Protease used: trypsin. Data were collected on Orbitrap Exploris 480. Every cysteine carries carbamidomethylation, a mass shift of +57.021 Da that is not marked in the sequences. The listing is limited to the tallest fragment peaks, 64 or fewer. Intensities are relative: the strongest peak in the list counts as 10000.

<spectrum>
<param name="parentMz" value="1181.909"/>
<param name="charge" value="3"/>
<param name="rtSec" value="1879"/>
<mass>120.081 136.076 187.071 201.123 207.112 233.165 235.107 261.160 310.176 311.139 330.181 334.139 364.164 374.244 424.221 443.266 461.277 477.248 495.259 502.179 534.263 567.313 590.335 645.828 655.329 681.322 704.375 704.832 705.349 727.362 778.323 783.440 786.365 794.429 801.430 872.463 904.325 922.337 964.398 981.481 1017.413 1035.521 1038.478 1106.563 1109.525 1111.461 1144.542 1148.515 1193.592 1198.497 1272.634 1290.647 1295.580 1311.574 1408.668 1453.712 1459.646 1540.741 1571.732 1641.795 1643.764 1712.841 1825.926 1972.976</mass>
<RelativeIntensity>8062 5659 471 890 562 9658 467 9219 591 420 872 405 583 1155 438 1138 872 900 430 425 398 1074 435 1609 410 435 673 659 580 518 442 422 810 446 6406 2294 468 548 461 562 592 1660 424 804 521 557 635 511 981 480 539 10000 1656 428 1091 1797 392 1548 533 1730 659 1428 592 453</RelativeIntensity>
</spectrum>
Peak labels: 120.08: F immonium; 136.08: Y immonium; 187.07: internal GE; 201.12: internal IS; 207.11: internal SF-CO; 233.17: a2; 235.11: internal SF; 261.16: b2; 310.18: y2; 311.14: internal YF; 334.14: internal FGE; 374.24: b3; 424.22: internal LYF; 443.27: b4-H2O; 461.28: b4; 495.26: internal YFLA; 567.31: y5; 590.34: b5-H2O; 645.83: y12^2+; 704.38: y6; 727.36: y13^2+; 801.43: y7; 872.46: y8; 1035.52: y9; 1038.48: b9; 1106.56: y10; 1109.53: b10; 1148.52: b11-H2O; 1193.59: y11; 1272.63: y12-H2O; 1290.65: y12; 1295.58: b12; 1408.67: b13; 1453.71: y13; 1540.74: y14; 1571.73: b14; 1641.80: y15; 1712.84: y16; 1825.93: y17; 1972.98: y18
Suggested sequence: FIISFGEDEAGELYFLATSYPSAYAPHGSIYK (99%)
Calculated monoisotopic mass: 3542.6922 Da
Intensity explained: 86%
Bond coverage: 22 of 31
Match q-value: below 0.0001
Order not fixed by the main ion series: F1-I2, F5-E9, G11-E12, G28-I30, Y31-K32